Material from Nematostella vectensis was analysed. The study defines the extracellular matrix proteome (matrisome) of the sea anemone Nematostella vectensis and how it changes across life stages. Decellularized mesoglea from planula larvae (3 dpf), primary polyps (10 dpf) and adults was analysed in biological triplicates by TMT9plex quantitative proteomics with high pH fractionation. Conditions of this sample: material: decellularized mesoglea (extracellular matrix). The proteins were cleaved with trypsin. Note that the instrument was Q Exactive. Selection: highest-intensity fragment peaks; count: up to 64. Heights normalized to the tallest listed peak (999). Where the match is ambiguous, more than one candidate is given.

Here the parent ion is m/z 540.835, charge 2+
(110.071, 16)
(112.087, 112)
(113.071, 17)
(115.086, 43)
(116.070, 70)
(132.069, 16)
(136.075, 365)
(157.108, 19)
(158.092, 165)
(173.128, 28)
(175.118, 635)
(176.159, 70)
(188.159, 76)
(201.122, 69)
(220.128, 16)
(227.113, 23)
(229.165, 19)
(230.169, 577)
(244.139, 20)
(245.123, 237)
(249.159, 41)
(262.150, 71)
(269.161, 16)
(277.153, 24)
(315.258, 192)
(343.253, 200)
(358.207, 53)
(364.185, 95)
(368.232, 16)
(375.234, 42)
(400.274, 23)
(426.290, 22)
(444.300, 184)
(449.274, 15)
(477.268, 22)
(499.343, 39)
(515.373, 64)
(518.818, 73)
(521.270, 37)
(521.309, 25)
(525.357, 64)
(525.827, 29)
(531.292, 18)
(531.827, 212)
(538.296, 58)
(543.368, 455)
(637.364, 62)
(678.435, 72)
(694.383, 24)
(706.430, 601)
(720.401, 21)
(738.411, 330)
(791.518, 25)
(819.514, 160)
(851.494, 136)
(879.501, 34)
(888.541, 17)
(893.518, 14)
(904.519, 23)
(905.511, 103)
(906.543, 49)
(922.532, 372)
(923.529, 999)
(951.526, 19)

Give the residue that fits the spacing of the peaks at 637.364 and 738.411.
gap=101.047; residue=threonine (T); residue mass=101.048

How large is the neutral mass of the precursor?
It is 1079.655 Da, since (m/z − 1.00728) × 2 gives that value.

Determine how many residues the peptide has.
A total of 7 residues.

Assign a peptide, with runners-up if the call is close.
#1 [TMT6plex]-ITVYISR | 0.99

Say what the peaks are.
175.118	y1
706.430	b4
230.169	tag ion
543.368	b3
136.075	immonium Y
738.411	y6
245.123	y2-NH3
531.827	prec-H2O^2
343.253	b1
315.258	a1
444.300	b2
158.092	y1-NH3
819.514	b5
112.087	immonium R-NH3
364.185	int TVY
678.435	a4
262.150	y2
201.122	int TV
515.373	a3
525.357	b3-H2O
637.364	y5
538.296	y4
358.207	y3-NH3
906.543	b6
375.234	y3
249.159	int YI-CO
521.270	y4-NH3
173.128	int TV-CO
791.518	a5
277.153	int YI
477.268	int TVYI
426.290	b2-H2O
720.401	y6-H2O
244.139	y2-H2O
157.108	y1-H2O
888.541	b6-H2O

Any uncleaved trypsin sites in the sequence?
No site was missed.

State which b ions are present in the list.
b1, b2, b3, b4, b5 and b6.

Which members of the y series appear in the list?
y1, y2, y3, y4, y5 and y6.